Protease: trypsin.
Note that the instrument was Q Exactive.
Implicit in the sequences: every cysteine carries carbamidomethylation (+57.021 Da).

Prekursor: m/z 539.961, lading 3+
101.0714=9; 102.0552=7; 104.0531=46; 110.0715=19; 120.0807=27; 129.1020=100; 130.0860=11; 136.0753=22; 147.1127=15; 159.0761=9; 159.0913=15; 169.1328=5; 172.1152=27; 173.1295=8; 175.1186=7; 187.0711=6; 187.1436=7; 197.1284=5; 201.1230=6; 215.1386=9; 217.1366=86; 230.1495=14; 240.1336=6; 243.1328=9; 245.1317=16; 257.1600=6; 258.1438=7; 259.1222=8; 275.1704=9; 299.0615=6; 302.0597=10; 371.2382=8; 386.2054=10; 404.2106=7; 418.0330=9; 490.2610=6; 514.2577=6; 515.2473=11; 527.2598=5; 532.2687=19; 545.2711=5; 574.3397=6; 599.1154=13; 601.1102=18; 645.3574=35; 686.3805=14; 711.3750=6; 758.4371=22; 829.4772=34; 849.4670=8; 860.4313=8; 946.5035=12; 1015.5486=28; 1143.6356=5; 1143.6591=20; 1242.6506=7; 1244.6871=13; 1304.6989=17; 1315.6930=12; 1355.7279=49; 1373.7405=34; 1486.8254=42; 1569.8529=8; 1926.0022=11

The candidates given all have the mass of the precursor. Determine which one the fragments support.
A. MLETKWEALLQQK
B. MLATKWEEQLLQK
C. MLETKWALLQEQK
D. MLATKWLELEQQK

C
Matched b and y ions: 9 for A, 7 for B, 14 for C and 7 for D.

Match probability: 99%
Explained peaks:
y1	147.1127
y2	275.1704
y3	404.2106
y4	532.2687
y5	645.3574
y6	758.4371
y7	829.4772
y8	1015.5486
y9	1143.6591
y10	1244.6871
y11	1373.7405
y12	1486.8254
b2	245.1317
b7	860.4313
y1-18	129.1020
y1-17	130.0860
y2-18	257.1600
y2-17	258.1438
y3-18	386.2054
y4-18	514.2577
y4-17	515.2473
y11-18	1355.7279
a2	217.1366
LE-28 internal	215.1386
TK internal	230.1495
LE internal	243.1328
ETKW internal	545.2711
immonium Q	101.0714
immonium E	102.0552
immonium M	104.0531
immonium W	159.0913